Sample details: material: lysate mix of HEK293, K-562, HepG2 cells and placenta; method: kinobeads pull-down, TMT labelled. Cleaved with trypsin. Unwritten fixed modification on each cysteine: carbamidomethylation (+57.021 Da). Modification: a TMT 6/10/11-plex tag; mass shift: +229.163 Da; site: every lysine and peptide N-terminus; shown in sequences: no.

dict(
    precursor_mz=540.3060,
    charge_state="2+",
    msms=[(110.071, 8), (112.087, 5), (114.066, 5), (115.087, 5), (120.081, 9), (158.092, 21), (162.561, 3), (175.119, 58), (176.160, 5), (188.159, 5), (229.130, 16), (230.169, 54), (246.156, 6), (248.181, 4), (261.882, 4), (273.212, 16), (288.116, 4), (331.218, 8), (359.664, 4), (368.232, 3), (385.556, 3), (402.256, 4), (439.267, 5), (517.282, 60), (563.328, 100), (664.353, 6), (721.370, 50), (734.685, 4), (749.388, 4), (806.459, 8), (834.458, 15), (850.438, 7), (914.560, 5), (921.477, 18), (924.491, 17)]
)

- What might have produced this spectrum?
  * TADFGLAR, probability 99%

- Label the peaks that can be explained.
  y5: 563.328
b3: 517.282
y1: 175.119
whole tag: 230.169
b5: 721.370
y1-NH3: 158.092
y2-NH3: 229.130
b6: 834.458
imm. F: 120.081
a6: 806.459
b1: 331.218
y2: 246.156
b4: 664.353
imm. R-NH3: 112.087
b2: 402.256
y7: 749.388

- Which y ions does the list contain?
  y1, y2, y5 and y7.

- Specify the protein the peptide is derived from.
  Cyclin-dependent kinase 10 (CDK10, Q15131), residues 179 to 186.